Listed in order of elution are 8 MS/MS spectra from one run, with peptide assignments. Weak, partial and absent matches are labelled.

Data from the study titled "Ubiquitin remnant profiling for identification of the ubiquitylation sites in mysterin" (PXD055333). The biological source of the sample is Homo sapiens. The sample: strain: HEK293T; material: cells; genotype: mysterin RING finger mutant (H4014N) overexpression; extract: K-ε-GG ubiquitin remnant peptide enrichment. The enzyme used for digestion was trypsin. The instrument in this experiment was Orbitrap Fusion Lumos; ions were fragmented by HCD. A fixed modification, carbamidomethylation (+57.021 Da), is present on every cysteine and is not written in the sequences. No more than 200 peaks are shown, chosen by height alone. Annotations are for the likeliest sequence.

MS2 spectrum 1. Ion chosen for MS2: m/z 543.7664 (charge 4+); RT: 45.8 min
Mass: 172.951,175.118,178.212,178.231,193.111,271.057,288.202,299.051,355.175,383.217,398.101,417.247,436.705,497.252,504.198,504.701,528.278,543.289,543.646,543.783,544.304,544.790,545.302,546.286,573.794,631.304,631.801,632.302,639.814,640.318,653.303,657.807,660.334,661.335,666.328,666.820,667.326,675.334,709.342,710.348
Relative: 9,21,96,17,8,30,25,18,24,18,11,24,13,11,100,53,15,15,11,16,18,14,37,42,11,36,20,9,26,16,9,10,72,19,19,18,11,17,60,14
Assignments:
175.12 → y1
288.20 → y2
417.25 → y3
660.33 → y5
497.25 → b8(2+)
639.81 → b11(2+)
675.33 → b12(2+)
528.28 → y4-NH3
573.79 → b10-NH3(2+)
631.30 → b11-NH3(2+)
666.33 → b12-H2O(2+)
666.82 → b12-NH3(2+)
631.80 → b11-NH3(2+) 13C
632.30 → b11-NH3(2+) 13C2
640.32 → b11(2+) 13C
661.34 → y5 13C
667.33 → b12-NH3(2+) 13C
Proposed peptide: QK[GG]QASHAQLGDAYDQEIR - 90%
Monoisotopic mass: 2171.0356 Da
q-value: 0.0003
Observed mass: 2171.036 Da

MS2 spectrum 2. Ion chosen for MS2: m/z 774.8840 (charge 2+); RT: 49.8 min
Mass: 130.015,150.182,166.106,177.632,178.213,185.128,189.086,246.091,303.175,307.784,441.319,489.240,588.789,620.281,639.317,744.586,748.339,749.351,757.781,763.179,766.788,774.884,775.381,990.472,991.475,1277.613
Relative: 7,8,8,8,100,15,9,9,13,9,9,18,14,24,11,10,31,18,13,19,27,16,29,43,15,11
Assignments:
303.18 → y2
489.24 → y4
620.28 → y5
748.34 → y6
990.47 → y7
588.79 → y8(2+)
1277.61 → y9
639.32 → y9(2+)
185.13 → b2
774.88 → parent(2+)
189.09 → int(ST)
775.38 → parent(2+) 13C
991.48 → y7 13C
Proposed peptide: ALSTWK[GG]QMGEQR - 99%
Monoisotopic mass: 1547.7515 Da
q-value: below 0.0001
Observed mass: 1547.753 Da

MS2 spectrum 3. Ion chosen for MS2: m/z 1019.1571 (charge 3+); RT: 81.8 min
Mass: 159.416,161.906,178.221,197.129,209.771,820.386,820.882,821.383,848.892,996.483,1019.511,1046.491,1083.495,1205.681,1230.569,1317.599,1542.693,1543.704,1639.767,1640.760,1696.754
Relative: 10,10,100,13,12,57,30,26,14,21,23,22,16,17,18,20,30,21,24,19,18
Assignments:
996.48 → y7
1083.50 → y8
1230.57 → y9
1317.60 → y10
1542.69 → y12
1639.77 → y13
820.39 → y13(2+)
1696.75 → y14
848.89 → y14(2+)
1046.49 → b10
197.13 → int(PV)
820.88 → y13(2+) 13C
821.38 → y13(2+) 13C2
1543.70 → y12 13C
1640.76 → y13 13C
Proposed peptide: LSFGEDNSPVILSGPPQSFSEEDSFK[GG]K - 80%; LSFGEDNSPVILSGPPQSFSEEDSFKK[GG] - 10%
The doubt is over which residue is modified.
Observed mass: 3054.449 Da

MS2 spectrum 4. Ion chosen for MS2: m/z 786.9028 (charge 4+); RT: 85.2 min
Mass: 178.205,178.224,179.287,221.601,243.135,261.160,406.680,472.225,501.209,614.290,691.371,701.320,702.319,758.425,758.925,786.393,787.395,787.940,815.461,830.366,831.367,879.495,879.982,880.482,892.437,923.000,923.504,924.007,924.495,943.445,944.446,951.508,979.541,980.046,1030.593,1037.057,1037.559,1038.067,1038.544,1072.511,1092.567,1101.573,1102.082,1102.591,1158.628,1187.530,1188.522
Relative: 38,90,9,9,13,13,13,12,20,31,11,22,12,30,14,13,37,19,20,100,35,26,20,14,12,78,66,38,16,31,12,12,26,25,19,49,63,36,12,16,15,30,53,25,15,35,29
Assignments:
1030.59 → y8
758.43 → y12(2+)
879.50 → y14(2+)
923.00 → y15(2+)
979.54 → y16(2+)
1037.06 → y17(2+)
1101.57 → y18(2+)
501.21 → b4
614.29 → b5
701.32 → b6
830.37 → b7
943.45 → b8
472.23 → b8(2+)
1072.51 → b9
1187.53 → b10
1092.57 → y18-H2O(2+)
406.68 → b7-H2O(2+)
243.14 → int(EL)
702.32 → b6 13C
758.93 → y12(2+) 13C
831.37 → b7 13C
923.50 → y15(2+) 13C
924.01 → y15(2+) 13C2
944.45 → b8 13C
980.05 → y16(2+) 13C
1037.56 → y17(2+) 13C
1038.07 → y17(2+) 13C2
1102.08 → y18(2+) 13C
1102.59 → y18(2+) 13C2
Proposed peptide: RNDDISELEDLSELEDLKDAK[GG]LQTLK - 50%; RNDDISELEDLSELEDLKDAKLQTLK[GG] - 35%
The doubt is over which residue is modified.
Observed mass: 3143.582 Da

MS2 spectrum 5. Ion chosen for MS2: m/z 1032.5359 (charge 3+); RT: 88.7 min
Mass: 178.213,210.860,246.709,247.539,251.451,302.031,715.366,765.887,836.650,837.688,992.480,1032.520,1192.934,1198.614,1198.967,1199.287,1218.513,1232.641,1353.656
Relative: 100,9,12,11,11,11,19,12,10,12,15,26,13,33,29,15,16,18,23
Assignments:
715.37 → y5
992.48 → y7
1353.66 → y10
765.89 → b15(2+)
Proposed peptide: LVEGILHAPDAGWGNLVYVVNYPK[GG]DNK - 45%; LVEGILHAPDAGWGNLVYVVNYPKDNK[GG] - 10%
The doubt is over which residue is modified.
Observed mass: 3094.586 Da

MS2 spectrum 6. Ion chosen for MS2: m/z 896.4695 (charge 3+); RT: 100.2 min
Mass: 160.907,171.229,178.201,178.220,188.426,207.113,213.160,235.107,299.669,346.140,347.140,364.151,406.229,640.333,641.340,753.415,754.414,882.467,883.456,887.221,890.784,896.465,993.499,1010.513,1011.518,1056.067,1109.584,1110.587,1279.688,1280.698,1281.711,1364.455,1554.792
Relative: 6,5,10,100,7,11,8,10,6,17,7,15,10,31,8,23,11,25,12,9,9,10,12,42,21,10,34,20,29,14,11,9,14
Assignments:
406.23 → y4
640.33 → y6
753.42 → y7
882.47 → y8
1010.51 → y9
1109.58 → y10
1279.69 → y12
235.11 → b2
364.15 → b3
993.50 → y9-NH3
346.14 → b3-H2O
207.11 → a2
890.78 → parent-NH3(3+)
896.47 → parent(3+)
213.16 → int(LV)
347.14 → b3-H2O 13C
641.34 → y6 13C
754.41 → y7 13C
1011.52 → y9 13C
1110.59 → y10 13C
1280.70 → y12 13C
1281.71 → y12 13C2
Proposed peptide: FSELTAEK[GG]LGFAGLVQEISFGTTK - 90%
Monoisotopic mass: 2686.3854 Da
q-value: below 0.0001
Observed mass: 2686.387 Da

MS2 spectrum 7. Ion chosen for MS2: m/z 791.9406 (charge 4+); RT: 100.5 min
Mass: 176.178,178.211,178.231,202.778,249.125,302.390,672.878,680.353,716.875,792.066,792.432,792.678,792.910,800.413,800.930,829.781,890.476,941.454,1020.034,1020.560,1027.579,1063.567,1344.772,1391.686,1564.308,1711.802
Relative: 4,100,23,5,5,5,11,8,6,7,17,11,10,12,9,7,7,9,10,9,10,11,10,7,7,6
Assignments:
1344.77 → y10
672.88 → y10(2+)
1020.03 → y16(2+)
1027.58 → b9
Proposed peptide: KLTPELTPFVLFTGFEPVQVQQYIK[GG]K - 55%; KLTPELTPFVLFTGFEPVQVQQYIKK[GG] - 5%
The doubt is over which residue is modified.
Observed mass: 3163.733 Da

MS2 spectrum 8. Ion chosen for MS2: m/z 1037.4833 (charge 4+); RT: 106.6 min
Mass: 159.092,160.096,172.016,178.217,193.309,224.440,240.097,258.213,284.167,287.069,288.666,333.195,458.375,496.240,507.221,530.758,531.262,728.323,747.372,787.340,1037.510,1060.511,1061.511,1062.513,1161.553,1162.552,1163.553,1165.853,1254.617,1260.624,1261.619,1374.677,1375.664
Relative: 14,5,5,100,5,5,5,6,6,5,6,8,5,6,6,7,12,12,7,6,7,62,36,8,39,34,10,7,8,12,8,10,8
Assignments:
333.20 → y2
747.37 → y5
1060.51 → y8
530.76 → y8(2+)
1161.55 → y9
1260.62 → y10
1374.68 → y11
240.10 → b2-H2O
728.32 → int(PTDLWD)
159.09 → Imm-W
1061.51 → y8 13C
1062.51 → y8 13C2
1162.55 → y9 13C
1163.55 → y9 13C2
1261.62 → y10 13C
Proposed peptide: EQGPYETYEGSPVSK[GG]GILQYDMWNVTPTDLWDWK - 60%
Observed mass: 4145.904 Da